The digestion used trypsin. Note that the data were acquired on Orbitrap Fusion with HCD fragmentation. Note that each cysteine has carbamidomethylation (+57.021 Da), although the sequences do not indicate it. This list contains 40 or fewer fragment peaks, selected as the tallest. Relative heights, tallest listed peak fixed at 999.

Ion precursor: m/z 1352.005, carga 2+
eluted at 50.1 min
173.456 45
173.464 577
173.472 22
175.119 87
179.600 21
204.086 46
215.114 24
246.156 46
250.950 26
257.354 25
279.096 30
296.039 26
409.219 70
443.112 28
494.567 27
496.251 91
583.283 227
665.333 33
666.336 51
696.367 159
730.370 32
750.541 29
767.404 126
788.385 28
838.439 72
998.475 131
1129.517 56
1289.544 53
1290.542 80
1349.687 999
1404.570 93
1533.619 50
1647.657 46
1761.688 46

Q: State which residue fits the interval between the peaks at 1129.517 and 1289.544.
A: Subtraction gives 160.027, which matches the residue mass of cysteine (C) with carbamidomethylation (160.031).

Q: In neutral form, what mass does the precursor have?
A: By the relation M = (m/z − 1.00728) × 2, M is 2701.995 Da.

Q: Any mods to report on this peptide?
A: No modifications to list.

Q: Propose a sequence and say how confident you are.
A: YDTCNCQNNEDCMCAALSSYAR
ID confidence: 99%

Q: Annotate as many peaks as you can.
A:
175.12 y1
246.16 y2
279.10 b2
409.22 y3
496.25 y4
583.28 y5
696.37 y6
767.40 y7
838.44 y8
998.48 y9
1129.52 y10
1289.54 y11
1290.54 y11 isotope
1404.57 y12
1533.62 y13
1647.66 y14
1761.69 y15